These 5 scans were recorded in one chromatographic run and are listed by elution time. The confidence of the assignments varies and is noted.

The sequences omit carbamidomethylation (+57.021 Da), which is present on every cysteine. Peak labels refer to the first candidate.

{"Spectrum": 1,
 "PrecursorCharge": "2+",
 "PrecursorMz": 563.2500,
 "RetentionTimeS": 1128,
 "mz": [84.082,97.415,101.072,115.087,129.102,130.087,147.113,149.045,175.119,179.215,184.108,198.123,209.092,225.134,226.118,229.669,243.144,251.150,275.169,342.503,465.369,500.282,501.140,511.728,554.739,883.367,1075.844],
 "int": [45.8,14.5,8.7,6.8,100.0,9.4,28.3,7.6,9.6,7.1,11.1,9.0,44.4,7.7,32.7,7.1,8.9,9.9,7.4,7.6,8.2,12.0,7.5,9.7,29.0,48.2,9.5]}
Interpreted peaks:
  147.113 y1 +K
  275.169 y2 +Q
  883.367 y6
  129.102 y1-H2O
  130.087 y1-NH3
  101.072 a1
  84.082 imm K-NH3
ID: QLCCKCQK selected as M+1, 0.70; else Q[Deamidated]LCCKCQK, 0.15
A deamidated peptide is hard to tell from a heavier isotope of the unmodified one.
Source protein: Protein ZAR1-like (ZAR1L, A6NP61); Measured neutral mass: 1124.485 Da (M+1 peak)

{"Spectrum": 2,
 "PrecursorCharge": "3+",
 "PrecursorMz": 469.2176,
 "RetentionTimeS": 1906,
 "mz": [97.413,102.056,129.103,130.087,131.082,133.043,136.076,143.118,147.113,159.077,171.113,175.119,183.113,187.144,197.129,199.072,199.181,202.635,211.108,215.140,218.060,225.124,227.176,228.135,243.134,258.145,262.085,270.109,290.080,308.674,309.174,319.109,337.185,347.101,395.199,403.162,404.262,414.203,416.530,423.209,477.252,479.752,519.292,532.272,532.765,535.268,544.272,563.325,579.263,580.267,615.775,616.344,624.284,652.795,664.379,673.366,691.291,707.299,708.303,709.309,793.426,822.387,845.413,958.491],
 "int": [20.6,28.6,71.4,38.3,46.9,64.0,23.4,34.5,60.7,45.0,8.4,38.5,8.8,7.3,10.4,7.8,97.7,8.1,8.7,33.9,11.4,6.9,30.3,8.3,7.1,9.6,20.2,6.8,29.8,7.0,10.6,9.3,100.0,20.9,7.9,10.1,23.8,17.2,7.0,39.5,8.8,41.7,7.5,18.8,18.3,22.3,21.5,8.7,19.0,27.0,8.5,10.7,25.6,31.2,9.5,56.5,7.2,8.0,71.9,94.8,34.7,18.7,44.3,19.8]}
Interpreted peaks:
  175.119 y1 +R
  404.262 y3 +TK
  202.635 y3++
  519.292 y4 +D
  616.344 y5 +P
  308.674 y5++
  673.366 y6 +G
  337.185 y6++
  845.413 y8 +GD
  423.209 y8++
  958.491 y9 +L
  479.752 y9++
  544.272 y10++ +E
  624.284 y11++ +C
  416.530 y11+++
  652.795 y12++ +G
  159.077 b2 +TG
  319.109 b3 +C
  414.203 y8-H2O++
  535.268 y10-H2O++
  615.775 y11-NH3++
  131.082 a2
  270.109 internal DGP
  347.101 internal GCE
  403.162 internal CEL
  102.056 imm E
  133.043 imm C(cam)
ID: TGCELGDGPDTKR, 0.99
Explained intensity: 45%; Source protein: P antigen family member 1 (PAGE1, O75459); Measured neutral mass: 1404.631 Da

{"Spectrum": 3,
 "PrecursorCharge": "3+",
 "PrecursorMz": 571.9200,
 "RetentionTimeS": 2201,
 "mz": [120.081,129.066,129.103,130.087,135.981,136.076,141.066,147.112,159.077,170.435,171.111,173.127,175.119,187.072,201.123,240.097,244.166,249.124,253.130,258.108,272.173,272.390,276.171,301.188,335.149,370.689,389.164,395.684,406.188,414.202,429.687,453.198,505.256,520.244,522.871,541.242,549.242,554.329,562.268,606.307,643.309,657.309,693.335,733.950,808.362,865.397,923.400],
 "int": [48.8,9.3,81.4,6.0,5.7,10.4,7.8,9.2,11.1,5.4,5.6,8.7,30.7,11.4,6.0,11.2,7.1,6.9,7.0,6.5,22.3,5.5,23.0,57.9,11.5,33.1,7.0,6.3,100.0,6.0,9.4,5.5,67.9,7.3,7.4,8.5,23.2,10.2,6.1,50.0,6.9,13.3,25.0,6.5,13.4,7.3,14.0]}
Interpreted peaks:
  175.119 y1 +R
  335.149 y2 +C
  406.188 y3 +A
  505.256 y4 +V
  253.130 y4++
  606.307 y5 +T
  693.335 y6 +S
  808.362 y7 +D
  923.400 y8 +D
  276.171 b2 +FK
  395.684 b6++
  453.198 b7++ +D
  389.164 y3-NH3
  171.111 internal VA
  173.127 internal TV-CO
  201.123 internal TV
  240.097 internal EQ-H2O
  258.108 internal EQ
  120.081 imm F
ID: FKEQEQDDSTVACR selected as M+1, 0.45; else FKEQ[Deamidated]EQDDSTVACR, 0.25; else FKEQEQ[Deamidated]DDSTVACR, 0.20
Source protein: Lysine-specific demethylase 3B (KDM3B, Q7LBC6); Measured neutral mass: 1712.738 Da (M+1 peak)

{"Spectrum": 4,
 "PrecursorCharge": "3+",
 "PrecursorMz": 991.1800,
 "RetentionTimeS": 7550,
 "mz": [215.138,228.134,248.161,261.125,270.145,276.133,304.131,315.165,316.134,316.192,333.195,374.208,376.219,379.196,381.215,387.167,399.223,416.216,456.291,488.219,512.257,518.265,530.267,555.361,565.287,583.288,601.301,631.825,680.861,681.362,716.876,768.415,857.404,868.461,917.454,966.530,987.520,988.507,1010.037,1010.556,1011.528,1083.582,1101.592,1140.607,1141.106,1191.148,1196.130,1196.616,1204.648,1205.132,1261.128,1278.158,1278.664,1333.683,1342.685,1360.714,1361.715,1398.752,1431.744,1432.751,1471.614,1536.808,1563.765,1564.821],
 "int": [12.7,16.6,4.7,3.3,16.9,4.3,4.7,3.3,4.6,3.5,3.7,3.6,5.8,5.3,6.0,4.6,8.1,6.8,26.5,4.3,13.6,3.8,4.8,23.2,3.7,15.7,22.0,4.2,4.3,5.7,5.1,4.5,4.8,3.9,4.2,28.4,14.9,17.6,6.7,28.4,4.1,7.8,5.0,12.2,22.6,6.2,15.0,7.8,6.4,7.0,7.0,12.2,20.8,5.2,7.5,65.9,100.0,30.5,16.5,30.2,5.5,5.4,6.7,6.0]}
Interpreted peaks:
  248.161 y2 +TK
  376.219 y3 +Q
  1398.752 y13
  768.415 y14++ +H
  966.530 y18++
  1010.037 y19++ +S
  1083.582 y20++ +F
  1140.607 y21++ +N
  1205.132 y22++ +Q[Deamidated]
  1278.664 y23++ +F
  1342.685 y24++ +Q
  416.216 b4
  1196.130 y22-H2O++
  1196.616 y22-NH3++
  1333.683 y24-H2O++
  270.145 b3-H2O
  315.165 internal SVQ
  1141.106 y21++ iso1
ID: TSVQFQ[Deamidated]NFSPTVVHPGDLQTQLAVQTK, 0.50; else TSVQFQN[Deamidated]FSPTVVHPGDLQTQLAVQTK, 0.30; else TSVQFQNFSPTVVHPGDLQTQLAVQTK selected as M+1, 0.10
Source protein: AP-2 complex subunit alpha-1 (AP2A1, O95782); Measured neutral mass: 2970.518 Da

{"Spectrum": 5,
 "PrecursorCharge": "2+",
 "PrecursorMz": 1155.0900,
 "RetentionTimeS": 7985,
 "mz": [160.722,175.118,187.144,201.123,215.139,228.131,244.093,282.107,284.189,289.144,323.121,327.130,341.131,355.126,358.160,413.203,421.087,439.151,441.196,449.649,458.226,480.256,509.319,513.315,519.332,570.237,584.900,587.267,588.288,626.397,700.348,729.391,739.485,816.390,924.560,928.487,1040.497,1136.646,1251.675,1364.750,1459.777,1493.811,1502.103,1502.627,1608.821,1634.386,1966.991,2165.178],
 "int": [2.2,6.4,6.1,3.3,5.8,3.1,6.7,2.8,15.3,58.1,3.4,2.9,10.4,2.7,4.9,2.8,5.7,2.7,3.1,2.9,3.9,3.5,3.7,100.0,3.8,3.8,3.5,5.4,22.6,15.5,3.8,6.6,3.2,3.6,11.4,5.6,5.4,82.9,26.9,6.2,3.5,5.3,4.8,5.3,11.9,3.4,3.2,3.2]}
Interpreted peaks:
  175.118 y1 +R
  513.315 y5
  626.397 y6 +L
  739.485 y7 +L
  924.560 y9 +NA
  1136.646 y11 +PD
  1251.675 y12 +D
  1364.750 y13 +L
  1493.811 y14 +E
  1608.821 y15 +D
  215.139 b2 +TL
  458.226 b4 +EN
  587.267 b5 +E
  700.348 b6 +L
  441.196 b4-NH3
  570.237 b5-NH3
  1040.497 b9-NH3
  187.144 a2
  244.093 internal EN
  327.130 internal PDN
  358.160 internal ELD
ID: TLENELDELDPDNALLPAGLR selected as M+1, 0.90
Explained intensity: 63%; Source protein: Tropomodulin-1 (TMOD1, P28289); Measured neutral mass: 2308.165 Da (M+1 peak)

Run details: Organism: Homo sapiens. Sample conditions: strain: K562; material: cultured cells; fraction: SCX fraction 2; method: Q Exactive, label-free. The protein sample was treated with trypsin for digestion. Dissociation method: HCD.